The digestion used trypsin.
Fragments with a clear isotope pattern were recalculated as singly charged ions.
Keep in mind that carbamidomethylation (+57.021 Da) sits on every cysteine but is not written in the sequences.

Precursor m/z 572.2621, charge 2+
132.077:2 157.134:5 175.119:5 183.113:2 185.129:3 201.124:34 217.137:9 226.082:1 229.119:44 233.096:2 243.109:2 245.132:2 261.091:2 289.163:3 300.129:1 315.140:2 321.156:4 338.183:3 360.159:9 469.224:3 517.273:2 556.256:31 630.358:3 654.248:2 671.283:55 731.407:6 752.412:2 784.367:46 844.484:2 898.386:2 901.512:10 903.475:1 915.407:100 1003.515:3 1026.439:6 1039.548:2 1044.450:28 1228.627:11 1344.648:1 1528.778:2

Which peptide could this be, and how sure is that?
VEMIDSMYR
Certainty: 0.99

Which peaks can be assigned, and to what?
y1 (175.119), a2 (201.124), MI-CO internal (217.137), b2 (229.119), EM-CO internal (233.096), MI internal (245.132), EM internal (261.091), y2-NH3 (321.156), y2 (338.183), b3 (360.159), y3 (469.224), y4 (556.256), y5 (671.283), y6 (784.367), y7-NH3 (898.386), y7 (915.407), y8-H2O (1026.439), y8 (1044.450)

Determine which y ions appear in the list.
y1, y2, y3, y4, y5, y6, y7 and y8.

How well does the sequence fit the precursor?
m/z (calc) = 572.2623; error = -0.3 ppm.